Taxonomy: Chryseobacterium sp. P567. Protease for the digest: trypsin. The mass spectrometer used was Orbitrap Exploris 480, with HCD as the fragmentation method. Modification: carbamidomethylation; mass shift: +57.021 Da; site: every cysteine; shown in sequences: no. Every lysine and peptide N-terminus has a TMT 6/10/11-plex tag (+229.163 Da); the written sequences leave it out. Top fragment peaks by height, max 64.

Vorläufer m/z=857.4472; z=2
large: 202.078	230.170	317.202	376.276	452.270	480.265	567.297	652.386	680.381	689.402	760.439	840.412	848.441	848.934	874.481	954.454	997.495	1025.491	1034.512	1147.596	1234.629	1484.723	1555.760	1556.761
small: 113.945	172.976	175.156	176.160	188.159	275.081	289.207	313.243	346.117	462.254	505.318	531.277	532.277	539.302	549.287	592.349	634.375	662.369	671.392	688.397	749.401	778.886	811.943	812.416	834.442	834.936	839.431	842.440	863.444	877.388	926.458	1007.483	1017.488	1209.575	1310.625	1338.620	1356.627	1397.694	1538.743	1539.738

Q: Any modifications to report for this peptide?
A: None.

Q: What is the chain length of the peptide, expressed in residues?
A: Number of residues: 11.

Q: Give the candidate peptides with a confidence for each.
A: SYSICNAPSEK
Confidence: near certain, 99%

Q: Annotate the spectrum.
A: {"cleaved tag": 230.17, "int. CN": 275.08, "a1": 289.21, "b1": 317.20, "int. CNA": 346.12, "y1": 376.28, "a2": 452.27, "b2-H2O": 462.25, "b2": 480.27, "y2": 505.32, "a3": 539.30, "b3-H2O": 549.29, "b3": 567.30, "y3": 592.35, "a4": 652.39, "b4-H2O": 662.37, "y4-H2O": 671.39, "b4": 680.38, "y4": 689.40, "y5": 760.44, "a5": 812.42, "b5": 840.41, "p-H2O 2+": 848.44, "p-NH3 2+": 848.93, "y6": 874.48, "a6": 926.46, "b6": 954.45, "a7": 997.50, "b7-H2O": 1007.48, "y7-NH3": 1017.49, "b7": 1025.49, "y7": 1034.51, "y8": 1147.60, "b9": 1209.58, "y9": 1234.63, "a10": 1310.63, "b10": 1338.62, "y10": 1397.69}

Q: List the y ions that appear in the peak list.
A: y1, y2, y3, y4, y5, y6, y7, y8, y9 and y10.

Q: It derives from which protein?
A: Phenylacetate-CoA oxygenase (EG352_17945, A0AAD0YXW2, Chryseobacterium indologenes), residues 56 to 66 (not unique: other genes encoding it, 5).

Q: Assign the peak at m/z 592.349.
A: Ion: y3. m/z: 592.349. Corresponds to the last 3 residues (SEK), charge 1+.

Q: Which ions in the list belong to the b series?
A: b1, b2, b3, b4, b5, b6, b7, b9 and b10.